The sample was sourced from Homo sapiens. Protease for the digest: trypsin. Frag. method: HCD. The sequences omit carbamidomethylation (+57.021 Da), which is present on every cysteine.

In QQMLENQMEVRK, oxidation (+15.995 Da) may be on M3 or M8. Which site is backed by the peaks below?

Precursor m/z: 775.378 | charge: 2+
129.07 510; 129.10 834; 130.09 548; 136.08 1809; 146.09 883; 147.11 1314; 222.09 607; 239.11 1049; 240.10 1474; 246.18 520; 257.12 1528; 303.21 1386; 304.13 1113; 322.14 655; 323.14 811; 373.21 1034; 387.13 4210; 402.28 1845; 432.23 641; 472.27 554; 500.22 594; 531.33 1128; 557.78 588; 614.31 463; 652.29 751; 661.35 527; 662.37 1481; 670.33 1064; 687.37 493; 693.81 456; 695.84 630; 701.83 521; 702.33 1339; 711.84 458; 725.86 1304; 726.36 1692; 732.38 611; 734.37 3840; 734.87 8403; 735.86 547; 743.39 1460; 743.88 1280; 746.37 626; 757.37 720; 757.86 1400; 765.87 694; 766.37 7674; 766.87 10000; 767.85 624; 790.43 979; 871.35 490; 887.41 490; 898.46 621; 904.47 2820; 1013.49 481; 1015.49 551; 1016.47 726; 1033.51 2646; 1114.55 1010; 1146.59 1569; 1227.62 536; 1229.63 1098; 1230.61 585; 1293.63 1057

Ion evidence (y7 at 904.47, y8 at 1033.51 and y9 at 1146.59) fits M3, not M8. The modification is on M3: QQM[Oxidation]LENQMEVRK.

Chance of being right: 0.99
Ions assigned: 147.11 is y1, 303.21 is y2, 402.28 is y3, 531.33 is y4, 662.37 is y5, 790.43 is y6, 904.47 is y7, 1033.51 is y8, 1146.59 is y9, 1293.63 is y10, 257.12 is b2, 129.10 is y1-H2O, 130.09 is y1-NH3, 1229.63 is y10-CH4SO, 239.11 is b2-H2O, 240.10 is b2-NH3, 387.13 is b3-NH3, 500.22 is b4-NH3, 693.81 is b11-NH3 2+, 766.37 is parent-H2O 2+, 766.87 is parent-NH3 2+